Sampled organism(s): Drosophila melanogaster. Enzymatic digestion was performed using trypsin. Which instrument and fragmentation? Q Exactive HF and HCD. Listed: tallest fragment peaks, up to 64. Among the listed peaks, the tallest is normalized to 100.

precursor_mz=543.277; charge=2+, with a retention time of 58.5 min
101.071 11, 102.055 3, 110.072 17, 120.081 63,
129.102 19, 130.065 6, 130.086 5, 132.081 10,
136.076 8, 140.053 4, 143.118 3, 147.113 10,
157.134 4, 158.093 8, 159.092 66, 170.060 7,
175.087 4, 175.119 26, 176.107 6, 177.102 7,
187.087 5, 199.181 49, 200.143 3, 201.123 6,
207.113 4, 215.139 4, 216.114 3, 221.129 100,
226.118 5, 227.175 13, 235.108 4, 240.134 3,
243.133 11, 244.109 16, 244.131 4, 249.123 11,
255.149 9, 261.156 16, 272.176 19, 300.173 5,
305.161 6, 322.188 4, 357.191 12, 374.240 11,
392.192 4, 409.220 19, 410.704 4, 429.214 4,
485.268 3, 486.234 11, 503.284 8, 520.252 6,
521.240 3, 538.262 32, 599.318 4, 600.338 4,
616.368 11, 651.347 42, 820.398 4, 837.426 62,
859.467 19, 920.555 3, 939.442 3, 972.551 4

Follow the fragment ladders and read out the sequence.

Given a precursor m/z of 543.277 and a charge of 2+, the neutral mass equals 1084.539 Da.

Start at 19.018 (water plus a proton) and follow the y series from the C-terminus:
y1 175.119: +156.101 = R
y2 322.188: +147.069 = F
y3 409.220: +87.032 = S
y4 538.262: +129.042 = E
y5 651.347: +113.085 = L/I
y6 837.426: +186.079 = W
Whole peptide (MH+) minus the last y ion: 248.12 = tentatively F + T, order unknown

The steps fix (248.12 Da)WLESFR, where a mass stands for residues that they leave open. Mass does not tell L from I, so L stands for either.

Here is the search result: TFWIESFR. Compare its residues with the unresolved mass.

248.12 Da is TF, whose residues add up to 248.116.
Its calculated mass is 1084.534 Da, and the precursor gives 1084.539.

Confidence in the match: 99%
Explained peaks:
immonium E: 102.06
immonium F: 120.08
y1-NH3: 158.09
immonium W: 159.09
y1: 175.12
internal-SF-CO: 207.11
internal-IE-CO: 215.14
a2: 221.13
internal-SF: 235.11
internal-IE: 243.13
b2: 249.12
internal-WI-CO: 272.18
internal-WI: 300.17
y2-NH3: 305.16
y2: 322.19
y3-NH3: 392.19
y3: 409.22
y6-NH3++: 410.70
internal-WIE: 429.21
y4-H2O: 520.25
y4-NH3: 521.24
y4: 538.26
y5: 651.35
y6-NH3: 820.40
y6: 837.43
Looks chimeric with: ILGWLEINK, charge 2, m/z 543.32; its peaks: y1 147.11, b2 227.18, y2 261.16, y3 374.24, y4 503.28, y5 616.37, y7 859.47, y8 972.55